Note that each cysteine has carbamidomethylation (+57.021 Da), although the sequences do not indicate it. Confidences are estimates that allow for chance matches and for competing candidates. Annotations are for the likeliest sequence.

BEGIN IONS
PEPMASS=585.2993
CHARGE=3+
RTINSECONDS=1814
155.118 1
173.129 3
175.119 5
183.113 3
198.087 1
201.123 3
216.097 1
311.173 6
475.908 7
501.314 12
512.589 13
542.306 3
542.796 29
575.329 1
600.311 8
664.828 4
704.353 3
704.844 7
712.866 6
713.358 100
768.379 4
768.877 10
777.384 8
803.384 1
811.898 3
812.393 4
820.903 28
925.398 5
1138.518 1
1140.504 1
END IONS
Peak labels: 173.129 a2; 175.119 y1; 183.113 b2-H2O; 198.087 internal-SQ-H2O; 201.123 b2; 216.097 internal-SQ; 311.173 b3-H2O; 475.908 y12^3; 501.314 y4; 542.796 y9^2; 600.311 y10^2; 664.828 y11^2; 704.353 y12-H2O^2; 704.844 y12-NH3^2; 713.358 y12^2; 768.379 y13-H2O^2; 768.877 y13-NH3^2; 777.384 y13^2; 811.898 y14-H2O^2; 812.393 y14-NH3^2; 820.903 y14^2
Top hit: ISQPEDSRQPN[Deamidated]NVIR (moderate, 80%); or ISQPEDSRQ[Deamidated]PNNVIR (very low, 15%)
Precursor neutral mass: 1752.876 Da

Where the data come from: Sampled organism(s): Homo sapiens. Digested with trypsin. The method of fragmentation was HCD.